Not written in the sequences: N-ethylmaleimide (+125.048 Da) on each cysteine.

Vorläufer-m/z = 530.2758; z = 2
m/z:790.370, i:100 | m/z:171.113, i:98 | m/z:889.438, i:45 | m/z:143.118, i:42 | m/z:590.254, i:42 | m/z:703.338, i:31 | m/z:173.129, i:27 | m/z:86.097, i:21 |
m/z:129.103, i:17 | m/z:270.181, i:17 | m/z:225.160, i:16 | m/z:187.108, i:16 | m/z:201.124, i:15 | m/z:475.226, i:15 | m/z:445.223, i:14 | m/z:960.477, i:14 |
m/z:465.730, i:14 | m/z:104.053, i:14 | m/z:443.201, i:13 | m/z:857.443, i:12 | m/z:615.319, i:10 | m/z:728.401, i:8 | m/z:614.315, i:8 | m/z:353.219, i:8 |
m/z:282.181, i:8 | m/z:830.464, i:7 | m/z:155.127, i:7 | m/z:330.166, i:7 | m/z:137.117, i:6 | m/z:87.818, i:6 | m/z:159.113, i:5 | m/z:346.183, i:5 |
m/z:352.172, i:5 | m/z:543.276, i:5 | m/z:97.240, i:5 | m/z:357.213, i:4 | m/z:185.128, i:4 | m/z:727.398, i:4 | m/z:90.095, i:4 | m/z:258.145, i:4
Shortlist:
1. VAVSLDENGR, probability 0.99
Precursor mass error: +1.3 ppm | Explained intensity: 74% | Protein: RNA-binding protein NOB1 (Dmel\CG2972, Q9W2Y4) | Organism: Drosophila melanogaster
Fragment ions: 790.370 is y7 | 171.113 is b2 | 889.438 is y8 | 143.118 is a2 | 590.254 is y5 | 703.338 is y6 | 173.129 is int(SL-CO) | 86.097 is immonium L/I | 270.181 is b3 | 187.108 is int(VS) | 201.124 is int(SL) | 475.226 is y4 | 445.223 is y8^2 | 960.477 is y9 | 159.113 is int(VS-CO) | 346.183 is y3 | 352.172 is y6^2 | 357.213 is b4 | 258.145 is int(AVS)

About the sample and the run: The sample under study is from Drosophila melanogaster. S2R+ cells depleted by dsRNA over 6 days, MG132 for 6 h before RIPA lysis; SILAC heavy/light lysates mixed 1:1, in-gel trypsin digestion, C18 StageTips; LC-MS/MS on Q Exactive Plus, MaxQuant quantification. The sample: strain: S2R+; material: cells; silac mix: Hakai knockdown (heavy) vs lacZ control knockdown (light), forward. The protease used was trypsin. The measurements used Q Exactive Plus as the mass spectrometer and HCD for fragmentation.